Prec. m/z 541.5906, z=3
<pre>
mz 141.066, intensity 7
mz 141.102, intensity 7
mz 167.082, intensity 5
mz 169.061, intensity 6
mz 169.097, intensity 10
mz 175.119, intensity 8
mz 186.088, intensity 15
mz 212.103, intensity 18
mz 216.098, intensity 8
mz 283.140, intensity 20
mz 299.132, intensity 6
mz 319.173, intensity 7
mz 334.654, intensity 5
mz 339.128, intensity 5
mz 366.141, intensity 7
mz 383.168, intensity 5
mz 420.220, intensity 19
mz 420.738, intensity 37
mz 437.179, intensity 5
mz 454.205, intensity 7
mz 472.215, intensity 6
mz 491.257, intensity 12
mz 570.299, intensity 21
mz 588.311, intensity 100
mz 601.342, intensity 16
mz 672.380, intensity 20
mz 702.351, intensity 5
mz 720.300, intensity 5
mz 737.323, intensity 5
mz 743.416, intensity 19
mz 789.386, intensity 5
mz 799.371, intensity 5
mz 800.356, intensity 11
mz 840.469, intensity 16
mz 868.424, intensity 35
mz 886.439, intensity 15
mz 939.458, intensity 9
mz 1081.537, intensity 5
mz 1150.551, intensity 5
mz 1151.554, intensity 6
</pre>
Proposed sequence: ANNTAPN(-17.03)APSNPATGSR
Probability correct: 65%
Measured neutral mass: 1621.750 Da
Fragment assignments:
141.10 → int AP-CO
169.06 → b2-NH3+
169.10 → int AP
175.12 → y1+
186.09 → b2+
212.10 → int NP
216.10 → int NT
283.14 → int NPA
319.17 → y3+
383.17 → b4-H2O+
420.22 → y4+
454.21 → b5-H2O+
472.22 → b5+
491.26 → y5+
570.30 → y6-H2O+
588.31 → y6+
702.35 → y7+
720.30 → b8-NH3+
737.32 → b8+
789.39 → y8+
868.42 → y9-H2O+
886.44 → y9+
939.46 → y10-H2O+
1151.55 → y12+

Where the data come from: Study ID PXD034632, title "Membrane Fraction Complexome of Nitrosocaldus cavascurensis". The material is from Candidatus Nitrosocaldus cavascurensis. Recorded for this sample: material: cell membrane fraction; medium: freshwater medium with 1 mM ammonium chloride and 1 mM pyruvate; setting: bioreactor batch culture at 68 °C, pH 7.0; extract: n-dodecyl-beta-D-maltoside solubilized membrane proteins, blue-native PAGE gel bands. The proteins had been digested by trypsin. Instrument used: Q Exactive HF. Note that fragments of known charge are reported as if singly charged.